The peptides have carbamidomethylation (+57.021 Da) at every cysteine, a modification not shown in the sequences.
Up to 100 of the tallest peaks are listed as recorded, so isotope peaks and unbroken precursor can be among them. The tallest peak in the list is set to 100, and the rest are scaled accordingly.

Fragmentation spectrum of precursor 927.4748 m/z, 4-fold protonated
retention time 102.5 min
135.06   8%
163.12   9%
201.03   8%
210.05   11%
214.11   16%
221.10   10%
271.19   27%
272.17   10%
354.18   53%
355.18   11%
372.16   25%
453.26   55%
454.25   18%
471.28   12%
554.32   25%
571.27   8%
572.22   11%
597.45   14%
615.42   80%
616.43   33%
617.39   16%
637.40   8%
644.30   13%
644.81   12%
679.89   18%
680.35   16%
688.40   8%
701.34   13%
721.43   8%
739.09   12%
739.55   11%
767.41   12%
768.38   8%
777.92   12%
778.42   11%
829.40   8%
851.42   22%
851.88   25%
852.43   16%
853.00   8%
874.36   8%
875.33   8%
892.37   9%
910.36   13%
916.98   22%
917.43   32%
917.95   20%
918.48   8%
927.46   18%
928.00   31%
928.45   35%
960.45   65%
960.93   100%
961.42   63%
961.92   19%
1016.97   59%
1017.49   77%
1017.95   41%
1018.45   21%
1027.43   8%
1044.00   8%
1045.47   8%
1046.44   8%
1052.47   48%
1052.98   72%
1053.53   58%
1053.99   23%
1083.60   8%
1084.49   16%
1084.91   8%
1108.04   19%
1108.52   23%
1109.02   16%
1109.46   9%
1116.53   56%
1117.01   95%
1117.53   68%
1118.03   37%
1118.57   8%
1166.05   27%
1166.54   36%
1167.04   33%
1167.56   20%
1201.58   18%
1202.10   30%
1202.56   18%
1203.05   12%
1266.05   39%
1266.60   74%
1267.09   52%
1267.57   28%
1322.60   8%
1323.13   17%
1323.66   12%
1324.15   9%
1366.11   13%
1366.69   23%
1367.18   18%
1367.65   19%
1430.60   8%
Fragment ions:
y16(2+): 960.93
y19(2+): 1117.01
y17(2+): 1017.49
y22(2+): 1266.60
y18(2+): 1052.98
b5-18: 453.26
b4-18: 354.18
y20(2+): 1166.54
y21(2+): 1202.10
b3: 271.19
b6-18: 554.32
b4: 372.16
y15(2+): 916.98
y14(2+): 851.42
b5-18 isotope: 454.25
y23(2+): 1323.13
b2: 214.11
b7-18: 701.34
y24(2+): 1366.11
y6: 767.41
y13(2+) or y20(3+): 777.92
b5: 471.28
b4-18 isotope: 355.18
b6: 572.22
y25(2+): 1430.60
b10-18: 1045.47
y6 isotope: 768.38
Putative IDs: {"(carb)-GIGTVTFEQSIEAVQAISMFNGQLLFDRPMHVK": "70%"}

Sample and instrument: Source organism: Homo sapiens. Digestion enzyme: trypsin. Precursors were fragmented using HCD; instrument: Orbitrap Fusion Lumos. Fragment m/z values are accurate only to about 0.5.